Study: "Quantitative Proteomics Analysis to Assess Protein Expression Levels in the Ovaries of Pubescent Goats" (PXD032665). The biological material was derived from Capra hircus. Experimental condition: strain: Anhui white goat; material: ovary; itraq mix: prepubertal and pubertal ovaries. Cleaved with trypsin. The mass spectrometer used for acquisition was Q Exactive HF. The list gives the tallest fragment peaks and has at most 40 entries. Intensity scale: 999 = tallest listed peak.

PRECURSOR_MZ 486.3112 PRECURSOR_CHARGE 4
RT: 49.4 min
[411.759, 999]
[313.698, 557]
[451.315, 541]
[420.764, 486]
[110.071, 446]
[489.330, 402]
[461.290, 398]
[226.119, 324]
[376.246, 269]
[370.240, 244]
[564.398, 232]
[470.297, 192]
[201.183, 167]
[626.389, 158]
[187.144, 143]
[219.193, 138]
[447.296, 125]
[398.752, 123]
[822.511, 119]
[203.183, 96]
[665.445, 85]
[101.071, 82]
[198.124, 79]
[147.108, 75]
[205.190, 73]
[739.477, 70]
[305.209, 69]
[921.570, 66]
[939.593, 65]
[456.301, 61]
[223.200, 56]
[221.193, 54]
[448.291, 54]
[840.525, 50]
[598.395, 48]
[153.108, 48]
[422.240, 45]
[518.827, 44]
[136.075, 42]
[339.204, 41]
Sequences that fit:
* [iTRAQ8plex]-AIHLTVPQLTLK[iTRAQ8plex] 0.99
Modifications: an iTRAQ 8-plex tag on the N-terminus and an iTRAQ 8-plex tag on K12; Intensity explained: 82%; Bonds covered: 10 of 11; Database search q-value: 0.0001; Precursor neutral mass: 1941.216 Da; Order taken from the database: Q8-L9
Explained peaks: 101.071: immonium Q, 110.071: immonium H, 198.124: int(PQ-CO), 226.119: int(PQ), 305.209: cleaved tag, 313.698: b3^2, 370.240: b4^2, 376.246: b1, 411.759: b5-H2O^2, 420.764: b5^2, 451.315: y1, 461.290: b6-H2O^2, 470.297: b6^2, 489.330: b2, 518.827: b7^2, 564.398: y2, 598.395: a3, 626.389: b3, 665.445: y3, 739.477: b4, 822.511: b5-H2O, 840.525: b5, 921.570: b6-H2O, 939.593: b6